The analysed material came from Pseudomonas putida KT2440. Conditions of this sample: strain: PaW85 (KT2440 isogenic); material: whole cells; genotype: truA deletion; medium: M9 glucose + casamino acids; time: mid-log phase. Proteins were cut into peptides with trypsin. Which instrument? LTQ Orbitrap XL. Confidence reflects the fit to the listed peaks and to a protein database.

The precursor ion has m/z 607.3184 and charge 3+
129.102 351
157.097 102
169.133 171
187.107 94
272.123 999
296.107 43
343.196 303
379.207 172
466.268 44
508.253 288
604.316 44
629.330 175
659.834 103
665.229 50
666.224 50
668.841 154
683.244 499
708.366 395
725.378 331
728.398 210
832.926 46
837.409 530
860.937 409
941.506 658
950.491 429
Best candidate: VGDVIEEKIESIEFGR 0.99
Mods: none
Formula: C80H130N20O28
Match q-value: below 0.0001
From protein: Transcription termination/antitermination protein NusA (nusA, Q88DV6)
Protein positions: 91-106
Order not shown by the fragments: E7-K8, S11-I12, F14-R16
Peak assignments:
129.102,a2
157.097,b2
272.123,b3
379.207,y3
466.268,b5-H2O
508.253,y4
604.316,y10++
659.834,y11-H2O++
668.841,y11++
708.366,y6
725.378,y12++
837.409,y7
860.937,y15++
950.491,y8
Further peaks fit a co-eluting peptide: C[Carbamidomethyl]YGSTNPVNVVYATFK/3 at m/z 607.29, with y5 629.330, b6 683.244, y6 728.398, y8 941.506